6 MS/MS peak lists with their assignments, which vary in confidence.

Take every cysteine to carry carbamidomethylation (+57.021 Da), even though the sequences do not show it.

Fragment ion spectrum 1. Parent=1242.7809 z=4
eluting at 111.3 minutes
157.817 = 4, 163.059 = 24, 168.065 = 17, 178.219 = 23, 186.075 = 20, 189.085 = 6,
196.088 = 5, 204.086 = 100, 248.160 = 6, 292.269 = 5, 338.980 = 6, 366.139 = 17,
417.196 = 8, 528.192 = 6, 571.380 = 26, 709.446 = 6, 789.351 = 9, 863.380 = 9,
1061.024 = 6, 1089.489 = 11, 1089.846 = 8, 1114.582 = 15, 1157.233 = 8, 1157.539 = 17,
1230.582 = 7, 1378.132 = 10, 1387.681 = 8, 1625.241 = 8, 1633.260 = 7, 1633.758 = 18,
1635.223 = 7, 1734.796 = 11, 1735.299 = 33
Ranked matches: {"TSLDWWITDKCNMIN(HexNAc2Hex8)GTDGDSFHPLITK": "highly likely, 90%"}
Precursor mass error: -1.8 ppm
Explained intensity: 67%
Backbone bonds with an ion: 7 of 27
Protein: Lysosome membrane protein 2 (SCARB2, Q14108)
Species: Homo sapiens
Precursor neutral mass: 4967.094 Da
Assigned peaks:
168.065: ox HexNAc-2H2O
186.075: ox HexNAc-H2O
189.085: b2
204.086: ox HexNAc
248.160: y2
366.139: ox HexHexNAc
417.196: b4
528.192: ox Hex2HexNAc
571.380: y5
789.351: b6
1114.582: y10
1230.582: y22-NH3++
1387.681: y13
1633.260: Y0++
1633.758: Y0++ isotope
1734.796: Y1++
1735.299: Y1++ isotope

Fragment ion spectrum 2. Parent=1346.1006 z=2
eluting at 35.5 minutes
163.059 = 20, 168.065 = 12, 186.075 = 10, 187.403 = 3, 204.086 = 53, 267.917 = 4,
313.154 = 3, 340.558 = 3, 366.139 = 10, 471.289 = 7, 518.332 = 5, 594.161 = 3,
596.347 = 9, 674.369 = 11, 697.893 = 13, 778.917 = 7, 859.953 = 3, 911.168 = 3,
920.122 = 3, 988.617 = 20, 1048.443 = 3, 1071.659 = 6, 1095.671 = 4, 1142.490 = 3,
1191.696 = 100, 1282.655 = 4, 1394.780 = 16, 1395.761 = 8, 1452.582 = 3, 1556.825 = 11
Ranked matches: unassigned
Precursor neutral mass: 2690.187 Da

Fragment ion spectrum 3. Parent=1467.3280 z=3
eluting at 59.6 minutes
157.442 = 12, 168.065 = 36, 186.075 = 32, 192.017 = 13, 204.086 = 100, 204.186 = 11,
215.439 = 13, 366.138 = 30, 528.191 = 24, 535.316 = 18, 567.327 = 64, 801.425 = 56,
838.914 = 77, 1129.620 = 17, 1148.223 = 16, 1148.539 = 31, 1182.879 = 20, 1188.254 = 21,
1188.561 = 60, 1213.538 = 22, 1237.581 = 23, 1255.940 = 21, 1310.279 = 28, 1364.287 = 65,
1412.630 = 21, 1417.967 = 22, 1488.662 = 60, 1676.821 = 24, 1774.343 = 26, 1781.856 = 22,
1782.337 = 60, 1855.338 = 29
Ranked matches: unidentified
Precursor neutral mass: 4398.962 Da

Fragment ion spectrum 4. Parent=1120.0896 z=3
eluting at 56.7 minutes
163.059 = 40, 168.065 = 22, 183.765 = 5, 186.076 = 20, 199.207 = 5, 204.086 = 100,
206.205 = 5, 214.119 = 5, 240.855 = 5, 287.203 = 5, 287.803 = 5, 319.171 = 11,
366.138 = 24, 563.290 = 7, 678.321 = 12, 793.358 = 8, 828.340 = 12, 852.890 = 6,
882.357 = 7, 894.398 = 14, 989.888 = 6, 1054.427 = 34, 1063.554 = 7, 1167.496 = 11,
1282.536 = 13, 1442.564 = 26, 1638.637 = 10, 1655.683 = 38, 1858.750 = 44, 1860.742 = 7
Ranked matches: {"N(HexNAc2Hex8)VCDICTDDLMGSR": "highly likely, 90%"}
Precursor mass error: -2.8 ppm
Explained intensity: 78%
Backbone bonds with an ion: 9 of 13
Protein: 5,6-dihydroxyindole-2-carboxylic acid oxidase (TYRP1, P17643)
Species: Homo sapiens
Precursor neutral mass: 3357.247 Da
Assigned peaks:
168.065: ox HexNAc-2H2O
186.076: ox HexNAc-H2O
204.086: ox HexNAc
214.119: b2
319.171: y3
366.138: ox HexHexNAc
563.290: y5
678.321: y6
793.358: y7
828.340: Y0++
894.398: y8
1054.427: y9
1167.496: y10
1282.536: y11
1442.564: y12
1655.683: Y0
1858.750: Y1

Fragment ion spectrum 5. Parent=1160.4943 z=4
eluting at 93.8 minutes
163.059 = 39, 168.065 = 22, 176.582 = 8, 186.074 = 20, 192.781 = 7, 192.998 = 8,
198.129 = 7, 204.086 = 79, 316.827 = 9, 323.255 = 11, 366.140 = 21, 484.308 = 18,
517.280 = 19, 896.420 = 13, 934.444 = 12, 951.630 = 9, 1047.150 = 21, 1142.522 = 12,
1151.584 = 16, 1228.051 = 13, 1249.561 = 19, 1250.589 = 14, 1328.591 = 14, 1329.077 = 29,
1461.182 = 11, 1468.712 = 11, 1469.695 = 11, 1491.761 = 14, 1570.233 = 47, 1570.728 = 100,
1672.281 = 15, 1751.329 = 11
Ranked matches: no peptide assigned
Precursor neutral mass: 4637.948 Da

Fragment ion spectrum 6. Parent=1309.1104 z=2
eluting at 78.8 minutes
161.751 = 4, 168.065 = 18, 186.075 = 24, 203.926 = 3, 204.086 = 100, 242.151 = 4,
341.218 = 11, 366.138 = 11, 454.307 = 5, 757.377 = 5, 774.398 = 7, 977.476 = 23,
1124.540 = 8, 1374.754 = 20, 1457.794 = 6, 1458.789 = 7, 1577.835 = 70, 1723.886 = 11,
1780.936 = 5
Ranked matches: {"LVQLFPN(HexNAc3Hex3Fuc1)DTSLK picked at isotope +1": "highly likely, 90%"}
Explained intensity: 85%
Backbone bonds with an ion: 3 of 11
Protein: Aspartyl/asparaginyl beta-hydroxylase (ASPH, Q12797)
Species: Homo sapiens
Precursor neutral mass: 2616.206 Da (M+1 peak)
Assigned peaks:
168.065: ox HexNAc-2H2O
186.075: ox HexNAc-H2O
204.086: ox HexNAc
242.151: int(QL)
341.218: b3
366.138: ox HexHexNAc
454.307: b4
757.377: y7-NH3
774.398: y7
1374.754: Y0
1577.835: Y1
1723.886: Y1+Fuc
1780.936: Y2

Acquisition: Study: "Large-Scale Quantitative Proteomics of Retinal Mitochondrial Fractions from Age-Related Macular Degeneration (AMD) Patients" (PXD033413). Material from Homo sapiens was analysed. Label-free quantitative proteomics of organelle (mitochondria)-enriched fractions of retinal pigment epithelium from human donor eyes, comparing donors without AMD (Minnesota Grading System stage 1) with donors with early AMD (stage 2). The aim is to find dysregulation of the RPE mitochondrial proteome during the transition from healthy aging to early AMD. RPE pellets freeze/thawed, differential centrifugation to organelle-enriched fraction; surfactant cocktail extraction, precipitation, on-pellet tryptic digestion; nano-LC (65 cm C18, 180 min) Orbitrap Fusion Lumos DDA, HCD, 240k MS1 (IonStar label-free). Digestion was done with trypsin. Which instrument? Orbitrap Fusion Lumos.